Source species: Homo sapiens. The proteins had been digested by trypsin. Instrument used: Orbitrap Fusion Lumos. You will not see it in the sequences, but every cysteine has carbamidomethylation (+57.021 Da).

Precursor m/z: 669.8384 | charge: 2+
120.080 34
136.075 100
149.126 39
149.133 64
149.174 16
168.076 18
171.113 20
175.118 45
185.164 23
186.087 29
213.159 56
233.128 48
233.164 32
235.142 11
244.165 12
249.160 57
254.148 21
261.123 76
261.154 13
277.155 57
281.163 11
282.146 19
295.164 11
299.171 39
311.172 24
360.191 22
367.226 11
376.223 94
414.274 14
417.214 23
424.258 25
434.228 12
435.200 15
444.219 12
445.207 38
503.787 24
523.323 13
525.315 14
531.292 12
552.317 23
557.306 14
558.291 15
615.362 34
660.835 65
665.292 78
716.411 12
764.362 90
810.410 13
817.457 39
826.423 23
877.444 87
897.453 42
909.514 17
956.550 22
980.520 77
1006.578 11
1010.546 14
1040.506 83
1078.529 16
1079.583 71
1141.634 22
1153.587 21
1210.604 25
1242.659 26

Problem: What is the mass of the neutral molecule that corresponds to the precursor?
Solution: The neutral mass is 1337.662 Da, from (m/z − 1.00728) × 2.

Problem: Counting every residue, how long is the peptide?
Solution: The peptide is 11 residues long.

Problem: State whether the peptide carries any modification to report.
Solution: Modifications to report: none.

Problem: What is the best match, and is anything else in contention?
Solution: QGLYLVTEMER
Confidence: 0.99

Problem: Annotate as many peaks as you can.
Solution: [(136.08, "imm. Y"), (376.22, "int YLV"), (764.36, "y6"), (877.44, "y7"), (1040.51, "y8"), (665.29, "y5"), (660.84, "p-H2O++"), (175.12, "y1"), (299.17, "b3"), (445.21, "b4-NH3"), (186.09, "b2"), (1210.60, "y10"), (1153.59, "y9"), (282.15, "b3-NH3"), (168.08, "b2-H2O"), (558.29, "b5-NH3"), (435.20, "y3"), (557.31, "b5-H2O"), (444.22, "b4-H2O"), (281.16, "b3-H2O")]